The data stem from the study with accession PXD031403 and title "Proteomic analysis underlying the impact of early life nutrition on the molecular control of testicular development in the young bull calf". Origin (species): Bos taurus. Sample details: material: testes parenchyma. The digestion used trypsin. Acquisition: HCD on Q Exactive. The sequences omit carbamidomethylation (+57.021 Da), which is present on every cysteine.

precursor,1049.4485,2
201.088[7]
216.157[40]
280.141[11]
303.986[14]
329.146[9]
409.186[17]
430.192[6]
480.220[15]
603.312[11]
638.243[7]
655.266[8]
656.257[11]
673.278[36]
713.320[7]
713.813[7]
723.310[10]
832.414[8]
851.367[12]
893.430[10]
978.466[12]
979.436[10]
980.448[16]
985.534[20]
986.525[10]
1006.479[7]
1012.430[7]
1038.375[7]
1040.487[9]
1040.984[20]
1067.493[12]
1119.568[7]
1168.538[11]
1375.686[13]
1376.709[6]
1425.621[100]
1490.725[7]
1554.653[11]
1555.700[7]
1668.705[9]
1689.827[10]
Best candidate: AEQTNEPCTSSSSESDLQK
Probability: 99%
Other possibilities: n/a
PTMs: only the fixed ones
Formula: C81H132N24O39S
Mass error: +1.0 ppm
Share of listed intensity explained: 45%
Bond coverage: 9 of 18
Taxon: Bos taurus
Fragment ions: b2 201.09, b3 329.15, b4 430.19, b6-H2O 655.27, b6-NH3 656.26, b6 673.28, y13^2 713.32, y8 893.43, y9 980.45, y10 1067.49, y11 1168.54, y13 1425.62, y14 1554.65, y15 1668.71